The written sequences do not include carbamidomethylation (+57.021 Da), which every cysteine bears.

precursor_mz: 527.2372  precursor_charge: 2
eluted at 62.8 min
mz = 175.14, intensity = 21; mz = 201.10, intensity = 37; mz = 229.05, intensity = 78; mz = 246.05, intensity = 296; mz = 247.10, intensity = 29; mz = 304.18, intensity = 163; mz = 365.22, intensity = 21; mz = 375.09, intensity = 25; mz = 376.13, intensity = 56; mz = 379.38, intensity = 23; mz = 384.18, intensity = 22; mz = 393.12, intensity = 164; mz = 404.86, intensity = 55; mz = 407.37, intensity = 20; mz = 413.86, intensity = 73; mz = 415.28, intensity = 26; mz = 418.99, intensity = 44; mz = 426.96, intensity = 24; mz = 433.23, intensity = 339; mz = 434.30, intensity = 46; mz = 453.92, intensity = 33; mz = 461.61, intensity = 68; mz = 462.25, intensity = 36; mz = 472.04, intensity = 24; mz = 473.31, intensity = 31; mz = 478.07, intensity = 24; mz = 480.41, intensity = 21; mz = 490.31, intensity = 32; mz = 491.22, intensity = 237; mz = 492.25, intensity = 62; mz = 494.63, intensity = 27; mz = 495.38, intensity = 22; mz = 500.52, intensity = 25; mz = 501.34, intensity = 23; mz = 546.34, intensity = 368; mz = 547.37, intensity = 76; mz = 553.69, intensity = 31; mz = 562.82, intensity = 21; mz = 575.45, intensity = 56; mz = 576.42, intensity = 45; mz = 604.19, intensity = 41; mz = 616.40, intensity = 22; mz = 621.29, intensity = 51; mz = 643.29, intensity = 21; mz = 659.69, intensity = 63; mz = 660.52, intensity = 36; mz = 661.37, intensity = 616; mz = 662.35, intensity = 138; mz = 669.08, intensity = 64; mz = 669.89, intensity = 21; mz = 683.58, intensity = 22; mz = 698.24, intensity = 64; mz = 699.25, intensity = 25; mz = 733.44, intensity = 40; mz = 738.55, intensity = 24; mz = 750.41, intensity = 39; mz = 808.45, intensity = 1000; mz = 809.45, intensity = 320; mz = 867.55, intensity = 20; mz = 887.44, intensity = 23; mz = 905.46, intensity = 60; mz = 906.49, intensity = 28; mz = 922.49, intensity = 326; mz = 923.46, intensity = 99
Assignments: 175.14 = y1, 229.05 = b2-NH3, 246.05 = b2, 304.18 = y2, 365.22 = a3, 375.09 = b3-H2O, 376.13 = b3-NH3, 393.12 = b3, 415.28 = y3-H2O, 433.23 = y3, 434.30 = y3 iso1, 491.22 = b4-NH3, 492.25 = b4-NH3 iso1, 546.34 = y4, 547.37 = y4 iso1, 604.19 = b5-NH3, 621.29 = b5, 643.29 = y5-H2O, 661.37 = y5, 662.35 = y5 iso1, 750.41 = b6, 808.45 = y6, 809.45 = y6 iso1, 905.46 = y7-NH3, 906.49 = y7-NH3 iso1, 922.49 = y7, 923.46 = y7 iso1
Putative peptide: MNFDLEER
Estimated confidence: almost certain
Formula: C44H68N12O16S
Error: +0.1 ppm
Share of listed intensity explained: 79%
Backbone bonds with an ion: 7 of 7
Source protein: Uncharacterized protein (mhp547, Q600A9)
Protein positions: 1-8
Protein's organism: Mesomycoplasma hyopneumoniae
Observed mass: 1052.460 Da

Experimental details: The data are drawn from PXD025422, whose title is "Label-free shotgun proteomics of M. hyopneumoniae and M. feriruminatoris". The study covers Mesomycoplasma hyopneumoniae 232 and Mycoplasma feriruminatoris. Recorded for this sample: strain: 232; material: cells; medium: Hayflick medium without glucose with 0.5% sodium pyruvate; time: 48 h growth. Proteolysis: trypsin. Instrument = LTQ Orbitrap Velos; fragmentation = CID. Expect fragment mass errors of up to 0.5 m/z.